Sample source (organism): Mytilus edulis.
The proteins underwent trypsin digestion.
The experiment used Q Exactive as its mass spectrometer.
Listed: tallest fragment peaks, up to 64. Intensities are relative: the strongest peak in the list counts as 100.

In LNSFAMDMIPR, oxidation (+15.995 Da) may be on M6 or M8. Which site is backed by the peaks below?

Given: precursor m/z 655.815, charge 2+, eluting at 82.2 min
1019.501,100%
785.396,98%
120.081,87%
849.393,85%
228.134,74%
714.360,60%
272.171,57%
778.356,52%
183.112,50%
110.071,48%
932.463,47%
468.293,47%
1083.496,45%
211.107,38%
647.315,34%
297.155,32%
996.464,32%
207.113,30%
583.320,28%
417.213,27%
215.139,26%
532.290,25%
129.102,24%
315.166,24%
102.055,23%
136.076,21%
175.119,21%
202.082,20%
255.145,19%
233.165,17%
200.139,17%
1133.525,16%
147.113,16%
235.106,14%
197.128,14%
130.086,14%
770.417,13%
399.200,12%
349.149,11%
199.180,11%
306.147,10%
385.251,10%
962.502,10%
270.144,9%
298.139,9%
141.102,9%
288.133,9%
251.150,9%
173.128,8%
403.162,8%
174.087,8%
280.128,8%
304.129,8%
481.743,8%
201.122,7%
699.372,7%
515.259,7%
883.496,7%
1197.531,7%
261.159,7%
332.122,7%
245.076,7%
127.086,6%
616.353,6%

The evidence from y4 at 532.290 and y5 at 647.315 fits M8 and not M6. Answer: M8 (LNSFAMDM[Oxidation]IPR).

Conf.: 99%
Fragment annotation: 175.12 -> y1 | 272.17 -> y2 | 385.25 -> y3 | 532.29 -> y4 | 647.32 -> y5 | 778.36 -> y6 | 849.39 -> y7 | 996.46 -> y8 | 1083.50 -> y9 | 1197.53 -> y10 | 228.13 -> b2 | 315.17 -> b3 | 255.15 -> y2-17 | 468.29 -> y4-64 | 583.32 -> y5-64 | 714.36 -> y6-64 | 785.40 -> y7-64 | 932.46 -> y8-64 | 1019.50 -> y9-64 | 211.11 -> b2-17 | 297.16 -> b3-18 | 298.14 -> b3-17 | 515.26 -> b5-18 | 200.14 -> a2 | 174.09 -> NS-28 internal | 202.08 -> NS internal | 207.11 -> SF-28 internal | 235.11 -> SF internal | 288.13 -> SFA-18 internal | 306.15 -> SFA internal | 349.15 -> NSF internal | 120.08 -> imm(F)